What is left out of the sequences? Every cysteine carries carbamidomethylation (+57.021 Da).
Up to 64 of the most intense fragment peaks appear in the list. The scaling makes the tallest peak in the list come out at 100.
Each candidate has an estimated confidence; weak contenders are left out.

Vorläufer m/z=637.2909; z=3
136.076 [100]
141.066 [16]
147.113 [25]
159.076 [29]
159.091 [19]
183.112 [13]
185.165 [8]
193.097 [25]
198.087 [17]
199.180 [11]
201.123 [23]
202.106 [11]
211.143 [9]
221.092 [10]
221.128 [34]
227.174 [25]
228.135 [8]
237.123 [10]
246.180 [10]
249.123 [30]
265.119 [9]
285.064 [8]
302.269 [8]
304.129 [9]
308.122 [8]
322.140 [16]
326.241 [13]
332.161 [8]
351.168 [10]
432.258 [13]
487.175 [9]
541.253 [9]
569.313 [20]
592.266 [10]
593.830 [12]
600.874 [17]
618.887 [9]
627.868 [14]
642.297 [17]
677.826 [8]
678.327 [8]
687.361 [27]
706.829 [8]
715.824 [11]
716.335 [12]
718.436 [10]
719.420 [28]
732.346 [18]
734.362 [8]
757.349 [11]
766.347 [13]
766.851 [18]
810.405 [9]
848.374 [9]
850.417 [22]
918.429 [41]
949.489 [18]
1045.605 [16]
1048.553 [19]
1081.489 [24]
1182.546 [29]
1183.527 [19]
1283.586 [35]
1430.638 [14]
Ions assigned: 147.113 [y1], 246.180 [y2], 432.258 [y3], 569.313 [y4], 732.346 [y5], 918.429 [y6], 1081.489 [y7], 541.253 [y7++], 1182.546 [y8], 1283.586 [y9], 642.297 [y9++], 1430.638 [y10], 715.824 [y10++], 766.347 [y11++], 159.076 [b2], 706.829 [y10-H2O++], 757.349 [y11-H2O++], 141.066 [b2-H2O], 198.087 [b3-H2O], 193.097 [internal GY-CO], 221.092 [internal GY], 221.128 [internal TF-CO], 237.123 [internal YT-CO], 249.123 [internal TF], 265.119 [internal YT], 304.129 [internal GYT-H2O], 308.122 [internal SGY], 322.140 [internal GYT], 487.175 [internal WM[+31.9898]H], 136.076 [immonium Y], 159.091 [immonium W], 766.851 [y11++ iso1]
Peptide candidates:
* ASGYTFTTYWM[+31.9898]HWVK	highly likely
* ASGYTFTTYW[+31.9898]MHWVK	less likely
PTMs: dioxidation on M11
Theoretical neutral mass: 1908.8505 Da
Error: +0.2 ppm
Explained intensity: 60%
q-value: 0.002
Organism: Mus musculus
Precursor neutral mass: 1908.851 Da
Order not fixed by the main ion series: A1-S2, G3-Y4

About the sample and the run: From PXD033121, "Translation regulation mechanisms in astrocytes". Organism(s): Mus musculus. Enzyme used for proteolysis: trypsin. Spectra from Q Exactive HF, fragmentation method HCD.